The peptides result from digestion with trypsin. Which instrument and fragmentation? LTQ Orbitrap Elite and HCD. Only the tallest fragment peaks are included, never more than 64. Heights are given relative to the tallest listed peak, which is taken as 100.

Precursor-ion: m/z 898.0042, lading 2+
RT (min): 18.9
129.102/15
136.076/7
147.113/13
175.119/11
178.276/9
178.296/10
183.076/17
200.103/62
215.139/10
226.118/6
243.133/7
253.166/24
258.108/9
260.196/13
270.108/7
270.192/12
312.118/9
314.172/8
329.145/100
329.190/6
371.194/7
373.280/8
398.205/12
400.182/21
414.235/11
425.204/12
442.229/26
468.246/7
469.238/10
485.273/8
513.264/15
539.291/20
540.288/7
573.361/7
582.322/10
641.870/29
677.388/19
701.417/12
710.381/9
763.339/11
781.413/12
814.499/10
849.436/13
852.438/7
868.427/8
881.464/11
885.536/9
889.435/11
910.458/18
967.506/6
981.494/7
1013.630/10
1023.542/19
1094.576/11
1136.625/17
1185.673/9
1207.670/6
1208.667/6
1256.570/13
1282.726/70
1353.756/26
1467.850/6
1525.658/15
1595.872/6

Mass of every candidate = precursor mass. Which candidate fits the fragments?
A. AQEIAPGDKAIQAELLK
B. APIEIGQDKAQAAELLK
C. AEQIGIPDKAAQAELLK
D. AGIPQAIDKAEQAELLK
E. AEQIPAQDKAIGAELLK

Answer: A
For the b and y ions, the match counts are 21 for A, 5 for B, 11 for C, 6 for D and 12 for E.

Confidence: 0.99
Peak identities:
* 147.113 = y(1)
* 260.196 = y(2)
* 373.280 = y(3)
* 573.361 = y(5)
* 701.417 = y(6)
* 814.499 = y(7)
* 885.536 = y(8)
* 1013.630 = y(9)
* 1185.673 = y(11)
* 1282.726 = y(12)
* 641.870 = y(12) 2+
* 1353.756 = y(13)
* 677.388 = y(13) 2+
* 1595.872 = y(15)
* 200.103 = b(2)
* 329.145 = b(3)
* 442.229 = b(4)
* 513.264 = b(5)
* 910.458 = b(9)
* 981.494 = b(10)
* 1094.576 = b(11)
* 129.102 = y(1)-H2O
* 183.076 = b(2)-NH3
* 312.118 = b(3)-NH3
* 425.204 = b(4)-NH3
* 414.235 = a(4)
* 485.273 = a(5)
* 215.139 = int. EI-CO
* 226.118 = int. APG
* 243.133 = int. EI
* 258.108 = int. QE
* 270.108 = int. PGD
* 314.172 = int. EIA
* 371.194 = int. QEI
* 469.238 = int. PGDKA
* 582.322 = int. PGDKAI